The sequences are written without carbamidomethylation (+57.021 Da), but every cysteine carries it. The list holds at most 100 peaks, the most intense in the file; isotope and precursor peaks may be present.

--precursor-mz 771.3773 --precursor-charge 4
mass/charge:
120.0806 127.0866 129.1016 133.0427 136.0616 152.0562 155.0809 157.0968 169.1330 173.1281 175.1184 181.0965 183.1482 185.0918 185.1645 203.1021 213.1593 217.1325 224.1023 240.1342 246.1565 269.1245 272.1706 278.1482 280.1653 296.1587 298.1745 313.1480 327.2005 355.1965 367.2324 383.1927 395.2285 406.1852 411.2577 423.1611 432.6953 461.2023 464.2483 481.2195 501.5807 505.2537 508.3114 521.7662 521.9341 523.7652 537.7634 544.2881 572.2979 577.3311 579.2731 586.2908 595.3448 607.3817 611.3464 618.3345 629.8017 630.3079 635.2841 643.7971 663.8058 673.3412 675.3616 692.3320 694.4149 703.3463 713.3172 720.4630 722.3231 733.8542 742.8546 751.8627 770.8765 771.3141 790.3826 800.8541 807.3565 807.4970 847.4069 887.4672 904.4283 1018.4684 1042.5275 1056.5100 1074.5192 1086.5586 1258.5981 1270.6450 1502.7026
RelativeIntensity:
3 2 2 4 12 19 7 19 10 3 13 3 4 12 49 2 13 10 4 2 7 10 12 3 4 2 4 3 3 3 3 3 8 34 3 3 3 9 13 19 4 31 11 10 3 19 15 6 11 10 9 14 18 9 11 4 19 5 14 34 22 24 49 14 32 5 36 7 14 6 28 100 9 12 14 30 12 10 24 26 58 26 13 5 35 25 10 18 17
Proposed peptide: PPTSM[+15.9949]SRSPPTVLVICGPGNNGGDGLVCAR [90%]
Chemical formula: C127H212N40O43S3
Monoisotopic mass: 3081.4794 Da
Mass error: +0.2 ppm
Explained intensity: 29%
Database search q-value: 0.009
Source protein: NAD(P)H-hydrate epimerase (NAXE, Q8NCW5)
Position in protein: 100-129
Species: Homo sapiens
Neutral mass: 3081.480 Da
Residues whose order the peaks leave open: P1-T3, M5-G17, P18-N20
Fragment annotation:
imm. C(cam): 133.04
y1: 175.12
y2: 246.16
internal-PGN: 269.12
b3-H2O: 278.15
internal-PTV-H2O: 280.17
b3: 296.16
internal-PTV: 298.17
a4: 355.20
b4: 383.19
internal-PPTV: 395.23
y3: 406.19
internal-PTVL: 411.26
y4: 505.25
internal-PPTVL: 508.31
internal-PPTVLV: 607.38
y5: 618.33
y13-NH3^2+: 635.28
y13^2+: 643.80
y6: 675.36
y7: 790.38
y8: 847.41
y9: 904.43
y10: 1018.47

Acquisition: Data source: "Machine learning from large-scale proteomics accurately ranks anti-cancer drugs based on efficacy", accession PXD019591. The sample comes from Homo sapiens. Experimental condition: material: cancer cell line. The proteins underwent trypsin digestion. Mass spectrometer used: Q Exactive Plus.